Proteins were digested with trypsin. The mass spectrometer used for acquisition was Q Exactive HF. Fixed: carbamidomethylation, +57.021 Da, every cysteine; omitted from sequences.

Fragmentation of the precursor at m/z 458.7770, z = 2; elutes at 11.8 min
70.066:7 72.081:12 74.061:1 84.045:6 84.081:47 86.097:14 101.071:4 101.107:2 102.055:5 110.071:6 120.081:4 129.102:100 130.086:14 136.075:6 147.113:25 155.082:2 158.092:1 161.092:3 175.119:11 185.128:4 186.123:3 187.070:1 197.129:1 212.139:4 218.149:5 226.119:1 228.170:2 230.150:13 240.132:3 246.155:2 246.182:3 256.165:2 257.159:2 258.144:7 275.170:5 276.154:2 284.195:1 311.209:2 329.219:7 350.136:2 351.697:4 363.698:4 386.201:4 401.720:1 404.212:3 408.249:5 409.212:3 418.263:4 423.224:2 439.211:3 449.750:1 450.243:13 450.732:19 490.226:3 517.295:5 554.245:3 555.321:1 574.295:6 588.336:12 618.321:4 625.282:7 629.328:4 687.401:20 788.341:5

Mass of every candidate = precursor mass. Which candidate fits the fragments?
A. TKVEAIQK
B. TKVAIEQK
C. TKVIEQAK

B, namely TKVAIEQK. Count of matched b and y ions: 7 for A, 9 for B and 7 for C.

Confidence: 99%
Annotation:
m/z 72.081: Imm-V
m/z 74.061: a1
m/z 84.045: Imm-E-H2O
m/z 84.081: Imm-K-NH3
m/z 86.097: Imm-L/I
m/z 101.071: Imm-Q
m/z 101.107: Imm-K
m/z 102.055: Imm-E
m/z 129.102: y1-H2O
m/z 130.086: y1-NH3
m/z 147.113: y1
m/z 212.139: b2-H2O
m/z 230.150: b2
m/z 257.159: y2-H2O
m/z 258.144: y2-NH3
m/z 275.170: y2
m/z 284.195: int VAI
m/z 311.209: b3-H2O
m/z 329.219: b3
m/z 386.201: y3-H2O
m/z 404.212: y3
m/z 408.249: y7(2+)
m/z 517.295: y4
m/z 588.336: y5
m/z 687.401: y6